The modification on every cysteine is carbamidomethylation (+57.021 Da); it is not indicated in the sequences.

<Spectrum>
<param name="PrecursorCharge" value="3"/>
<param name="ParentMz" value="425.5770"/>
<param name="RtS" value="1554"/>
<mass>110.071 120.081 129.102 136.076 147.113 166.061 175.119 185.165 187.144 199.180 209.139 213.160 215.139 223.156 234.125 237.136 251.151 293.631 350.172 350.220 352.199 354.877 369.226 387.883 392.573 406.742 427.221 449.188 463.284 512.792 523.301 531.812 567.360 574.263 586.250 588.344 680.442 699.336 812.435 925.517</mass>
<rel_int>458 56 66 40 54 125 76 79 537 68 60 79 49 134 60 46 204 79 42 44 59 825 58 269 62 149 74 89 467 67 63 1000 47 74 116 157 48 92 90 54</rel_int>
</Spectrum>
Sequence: IHVLILHNCR - 99%
Monoisotopic mass: 1273.7077 Da; Species: Mus musculus; Precursor neutral mass: 1273.709 Da; Order not fixed by the main ion series: N8-C9
Annotated peaks: 175.12 (y1), 449.19 (y3), 586.25 (y4), 293.63 (y4^2+), 699.34 (y5), 350.17 (y5^2+), 925.52 (y7), 512.79 (y8^2+), 387.88 (y9^3+), 251.15 (b2), 350.22 (b3), 223.16 (a2), 110.07 (imm(H))

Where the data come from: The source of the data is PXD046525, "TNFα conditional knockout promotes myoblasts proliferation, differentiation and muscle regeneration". Sample: Mus musculus. Recorded for this sample: material: primary myoblasts; genotype: floxed control (Tnf flox); time: 2 days differentiation; extract: nuclear protein fraction. Digestion enzyme: trypsin. Setup: Orbitrap Exploris 480, HCD.